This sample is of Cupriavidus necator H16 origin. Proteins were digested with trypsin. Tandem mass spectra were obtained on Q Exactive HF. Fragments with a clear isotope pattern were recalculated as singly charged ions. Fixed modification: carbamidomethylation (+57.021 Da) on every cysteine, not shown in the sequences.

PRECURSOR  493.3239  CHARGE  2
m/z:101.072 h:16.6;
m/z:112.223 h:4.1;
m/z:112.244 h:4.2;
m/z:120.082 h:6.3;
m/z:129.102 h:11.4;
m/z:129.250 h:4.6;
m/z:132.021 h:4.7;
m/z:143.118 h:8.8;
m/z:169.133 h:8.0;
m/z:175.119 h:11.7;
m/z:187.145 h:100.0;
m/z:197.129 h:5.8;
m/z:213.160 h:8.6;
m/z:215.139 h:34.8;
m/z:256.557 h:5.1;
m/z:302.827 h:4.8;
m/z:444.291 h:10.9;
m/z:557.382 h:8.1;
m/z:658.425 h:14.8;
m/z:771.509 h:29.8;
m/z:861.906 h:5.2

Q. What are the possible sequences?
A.
1. TLLTLVVAR [0.99]

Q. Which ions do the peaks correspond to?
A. [(175.119, "y1 +R"), (444.291, "y4 +VVA"), (557.382, "y5 +L"), (658.425, "y6 +T"), (771.509, "y7 +L"), (215.139, "b2 +TL"), (197.129, "b2-H2O"), (187.145, "a2"), (213.160, "internal-LV")]

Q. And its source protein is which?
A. Dihydrofolate reductase (folA2, Q0K888), residues 2 to 10.

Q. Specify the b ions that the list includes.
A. b2.

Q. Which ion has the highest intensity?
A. Peak m/z 187.145 -> a2: the first 2 residues (TL), charge 1+, minus CO.

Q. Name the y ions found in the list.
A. y1, y4, y5, y6 and y7.